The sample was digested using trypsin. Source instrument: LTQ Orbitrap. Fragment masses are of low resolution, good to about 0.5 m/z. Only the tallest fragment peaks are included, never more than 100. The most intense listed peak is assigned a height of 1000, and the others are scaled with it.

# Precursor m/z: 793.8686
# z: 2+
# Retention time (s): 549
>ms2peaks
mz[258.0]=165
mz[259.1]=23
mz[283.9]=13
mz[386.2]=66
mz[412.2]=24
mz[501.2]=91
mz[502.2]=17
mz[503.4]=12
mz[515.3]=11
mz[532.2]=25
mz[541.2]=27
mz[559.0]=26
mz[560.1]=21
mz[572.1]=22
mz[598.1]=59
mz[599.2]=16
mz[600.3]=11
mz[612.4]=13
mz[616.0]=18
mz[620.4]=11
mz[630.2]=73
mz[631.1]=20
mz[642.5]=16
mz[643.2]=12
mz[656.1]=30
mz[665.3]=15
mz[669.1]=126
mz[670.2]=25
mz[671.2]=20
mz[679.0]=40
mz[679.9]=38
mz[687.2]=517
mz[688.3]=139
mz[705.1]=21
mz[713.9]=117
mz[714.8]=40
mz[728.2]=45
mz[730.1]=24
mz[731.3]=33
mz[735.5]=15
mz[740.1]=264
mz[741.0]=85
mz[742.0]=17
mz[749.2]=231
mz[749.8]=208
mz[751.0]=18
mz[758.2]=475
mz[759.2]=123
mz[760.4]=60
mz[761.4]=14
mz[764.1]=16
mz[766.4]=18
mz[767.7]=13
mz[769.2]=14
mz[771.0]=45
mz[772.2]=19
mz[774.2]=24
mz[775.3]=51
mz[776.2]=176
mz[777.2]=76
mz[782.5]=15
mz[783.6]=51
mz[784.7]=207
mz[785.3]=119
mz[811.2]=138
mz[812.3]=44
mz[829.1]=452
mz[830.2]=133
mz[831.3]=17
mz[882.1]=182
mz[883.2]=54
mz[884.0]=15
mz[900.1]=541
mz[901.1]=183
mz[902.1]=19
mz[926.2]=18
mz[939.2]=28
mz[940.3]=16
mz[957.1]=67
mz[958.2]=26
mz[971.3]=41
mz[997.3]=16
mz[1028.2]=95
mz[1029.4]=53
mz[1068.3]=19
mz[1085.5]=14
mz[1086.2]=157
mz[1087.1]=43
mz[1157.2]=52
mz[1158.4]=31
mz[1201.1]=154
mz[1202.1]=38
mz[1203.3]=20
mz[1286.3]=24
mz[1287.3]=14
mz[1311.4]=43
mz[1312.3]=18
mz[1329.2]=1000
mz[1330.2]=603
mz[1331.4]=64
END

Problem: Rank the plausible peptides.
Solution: SAAAEEGAAAAGEDKPAA
Reliability: very high

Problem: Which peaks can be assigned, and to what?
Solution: y3 = 258.0, y5 = 501.2, y6 = 630.2, y8 = 758.2, y9 = 829.1, y11 = 971.3, y12 = 1028.2, y13 = 1157.2, y14 = 1286.3, y15(2+) = 679.0, b6 = 559.0, b12 = 957.1, b13 = 1086.2, b14 = 1201.1, b15 = 1329.2, b17(2+) = 749.2, b6-18 = 541.2, b7-18 = 598.1, b12-18 = 939.2, b15-18 = 1311.4, a9 = 730.1, b8-18 or y7-18 = 669.1, y7 or b8 = 687.2, b9-18 or y8-18 = 740.1, b10-18 or y9-18 = 811.2, b11-18 or y10-18 = 882.1, y10 or b11 = 900.1, precursor-18(2+) = 784.7, y5 M+1 = 502.2, b7-18 M+1 = 599.2, y6 M+1 = 631.1, y8 M+1 = 759.2, y9 M+1 = 830.2, b12-18 M+1 = 940.3, b12 M+1 = 958.2, b13 M+1 = 1087.1, b14 M+1 = 1202.1, y14 M+1 = 1287.3, b15 M+1 = 1330.2

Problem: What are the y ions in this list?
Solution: y3, y5, y6, y8, y9, y11, y12, y13, y14 and y15.

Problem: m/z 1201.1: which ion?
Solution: For m/z 1201.1, the assignment is b14: the first 14 residues (SAAAEEGAAAAGED), charge 1+.

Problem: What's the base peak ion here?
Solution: You are looking at b15 at m/z 1329.2, which corresponds to the first 15 residues (SAAAEEGAAAAGEDK), charge 1+.

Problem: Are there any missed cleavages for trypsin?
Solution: There are none.